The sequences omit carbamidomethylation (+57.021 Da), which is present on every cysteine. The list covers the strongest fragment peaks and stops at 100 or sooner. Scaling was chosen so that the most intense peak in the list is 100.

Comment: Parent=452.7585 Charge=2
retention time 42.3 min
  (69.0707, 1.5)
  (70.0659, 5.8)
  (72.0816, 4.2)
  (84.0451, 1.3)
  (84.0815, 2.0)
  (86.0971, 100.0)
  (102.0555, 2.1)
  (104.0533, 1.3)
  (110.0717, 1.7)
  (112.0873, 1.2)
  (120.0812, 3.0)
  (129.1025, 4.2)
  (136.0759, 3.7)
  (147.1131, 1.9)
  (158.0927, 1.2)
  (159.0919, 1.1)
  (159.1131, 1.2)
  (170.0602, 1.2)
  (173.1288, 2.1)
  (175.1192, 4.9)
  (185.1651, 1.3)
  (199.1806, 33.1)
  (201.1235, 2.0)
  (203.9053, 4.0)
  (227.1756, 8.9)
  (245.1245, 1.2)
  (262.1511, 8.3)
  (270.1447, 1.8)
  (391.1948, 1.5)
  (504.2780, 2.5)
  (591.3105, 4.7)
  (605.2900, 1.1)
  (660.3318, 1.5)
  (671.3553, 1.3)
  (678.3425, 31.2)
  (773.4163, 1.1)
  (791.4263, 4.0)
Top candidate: ILSSLESR (confidence 99%)
Elemental formula: C38H69N11O14; Monoisotopic mass: 903.5025 Da; Cleavages seen: 7 of 7; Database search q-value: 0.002; Observed mass: 903.502 Da
Explained peaks:
175.1192 → y1
262.1511 → y2
391.1948 → y3
504.2780 → y4
591.3105 → y5
678.3425 → y6
791.4263 → y7
227.1756 → b2
158.0927 → y1-17
245.1245 → y2-17
660.3318 → y6-18
773.4163 → y7-18
199.1806 → a2
173.1288 → internal-LS-28
201.1235 → internal-LS
84.0451 → immonium E-18
86.0971 → immonium L/I
102.0555 → immonium E
112.0873 → immonium R-17

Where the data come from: Proteolysis was carried out with trypsin. Tandem mass spectra were obtained on Q Exactive.